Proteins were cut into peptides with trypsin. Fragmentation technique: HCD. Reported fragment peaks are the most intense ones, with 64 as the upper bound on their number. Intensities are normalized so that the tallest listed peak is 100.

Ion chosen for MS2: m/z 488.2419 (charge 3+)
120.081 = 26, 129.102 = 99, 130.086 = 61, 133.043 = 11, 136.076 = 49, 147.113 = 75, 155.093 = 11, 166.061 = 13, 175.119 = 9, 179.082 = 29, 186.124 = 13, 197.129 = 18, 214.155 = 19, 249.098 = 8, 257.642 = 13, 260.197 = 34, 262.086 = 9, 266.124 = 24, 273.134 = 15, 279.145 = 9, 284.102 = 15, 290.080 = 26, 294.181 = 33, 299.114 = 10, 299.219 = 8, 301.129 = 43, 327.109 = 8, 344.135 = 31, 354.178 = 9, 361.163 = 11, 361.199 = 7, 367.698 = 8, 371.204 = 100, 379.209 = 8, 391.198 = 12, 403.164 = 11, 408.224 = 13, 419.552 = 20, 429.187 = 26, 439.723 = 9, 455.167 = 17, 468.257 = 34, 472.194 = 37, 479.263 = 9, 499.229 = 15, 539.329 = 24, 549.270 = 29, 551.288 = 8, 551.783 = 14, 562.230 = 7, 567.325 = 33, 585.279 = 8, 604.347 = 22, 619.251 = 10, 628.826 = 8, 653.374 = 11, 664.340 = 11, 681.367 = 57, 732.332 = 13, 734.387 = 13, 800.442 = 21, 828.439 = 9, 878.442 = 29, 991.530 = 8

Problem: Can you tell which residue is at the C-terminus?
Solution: K = lysine.

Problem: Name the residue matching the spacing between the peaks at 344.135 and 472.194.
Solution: A difference of 128.059 is observed; it matches glutamine (Q), residue mass 128.059.

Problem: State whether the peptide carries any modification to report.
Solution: Yes. The peptide carries the following: carbamylation on the N-terminus and carbamidomethylation on C9.

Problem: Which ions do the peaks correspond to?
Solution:
| m/z | ion |
|---|---|
| 129.102 | y1-18 |
| 130.086 | y1-17 |
| 133.043 | immonium C(cam) |
| 136.076 | immonium Y |
| 147.113 | y1 |
| 179.082 | a1 |
| 260.197 | y2 |
| 344.135 | b2 |
| 367.698 | y6(2+) |
| 379.209 | internal HQI |
| 403.164 | internal C(+57.02)EI |
| 419.552 | y11(3+) |
| 439.723 | y8(2+) |
| 455.167 | b3-17 |
| 472.194 | b3 |
| 549.270 | y4 |
| 551.288 | y10-18(2+) |
| 551.783 | y10-17(2+) |
| 585.279 | b4 |
| 628.826 | y11(2+) |
| 734.387 | y6 |
| 878.442 | y8 |
| 991.530 | y9 |

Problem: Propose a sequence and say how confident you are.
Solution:
1) (+43.01)-YHQIGSGKC(+57.02)EIK: 0.99